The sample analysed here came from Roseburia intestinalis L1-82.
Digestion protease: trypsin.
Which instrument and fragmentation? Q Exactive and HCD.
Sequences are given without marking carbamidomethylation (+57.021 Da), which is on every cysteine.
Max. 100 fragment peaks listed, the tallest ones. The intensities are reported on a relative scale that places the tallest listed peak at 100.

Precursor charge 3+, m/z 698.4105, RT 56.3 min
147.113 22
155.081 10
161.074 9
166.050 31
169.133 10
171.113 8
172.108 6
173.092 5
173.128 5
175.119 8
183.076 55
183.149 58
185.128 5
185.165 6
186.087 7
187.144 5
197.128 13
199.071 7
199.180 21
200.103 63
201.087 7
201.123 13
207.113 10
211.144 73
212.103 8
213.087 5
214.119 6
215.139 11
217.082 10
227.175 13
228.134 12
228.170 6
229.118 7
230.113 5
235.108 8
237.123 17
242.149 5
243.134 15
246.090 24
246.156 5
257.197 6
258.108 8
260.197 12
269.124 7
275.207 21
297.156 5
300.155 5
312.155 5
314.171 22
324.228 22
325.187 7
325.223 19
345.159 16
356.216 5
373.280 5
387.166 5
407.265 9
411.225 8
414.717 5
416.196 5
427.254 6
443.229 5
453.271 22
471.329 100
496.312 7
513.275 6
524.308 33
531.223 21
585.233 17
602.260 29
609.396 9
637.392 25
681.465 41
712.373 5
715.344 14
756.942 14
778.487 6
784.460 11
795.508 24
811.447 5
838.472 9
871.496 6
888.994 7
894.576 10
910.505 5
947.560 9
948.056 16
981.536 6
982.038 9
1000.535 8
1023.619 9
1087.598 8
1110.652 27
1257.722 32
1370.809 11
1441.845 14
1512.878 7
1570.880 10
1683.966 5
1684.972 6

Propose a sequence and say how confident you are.
AQPLIEALFSEVNPIPVKK
P(correct): 99%

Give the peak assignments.
147.113 [y1], 172.108 [a2], 183.076 [b2-NH3], 200.103 [b2], 257.197 [y2-H2O], 275.207 [y2], 297.156 [b3], 314.171 [internal-IEA], 324.228 [internal-PLI], 325.187 [internal-NPI], 325.223 [internal-PVK], 356.216 [internal-LIE], 407.265 [internal-PIPV], 427.254 [internal-LIEA], 453.271 [internal-PLIE], 471.329 [y4], 524.308 [internal-PLIEA], 637.392 [internal-PLIEAL], 681.465 [y6], 778.487 [y7-NH3], 795.508 [y7], 894.576 [y8], 947.560 [y17(2+)], 948.056 [y17(2+) isotope], 1023.619 [y9], 1110.652 [y10], 1257.722 [y11], 1370.809 [y12], 1441.845 [y13], 1570.880 [y14], 1683.966 [y15], 1684.972 [y15 isotope]

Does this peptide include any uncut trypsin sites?
No cut occurred after K18, so the count is 1.

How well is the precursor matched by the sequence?
Referenced to the computed m/z of 698.4050, the error is +7.8 ppm.

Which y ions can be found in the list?
y1, y2, y4, y6, y7, y8, y9, y10, y11, y12, y13, y14, y15 and y17.

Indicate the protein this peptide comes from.
4-hydroxy-tetrahydrodipicolinate synthase (dapA, C7GAJ1), residues 239 to 257.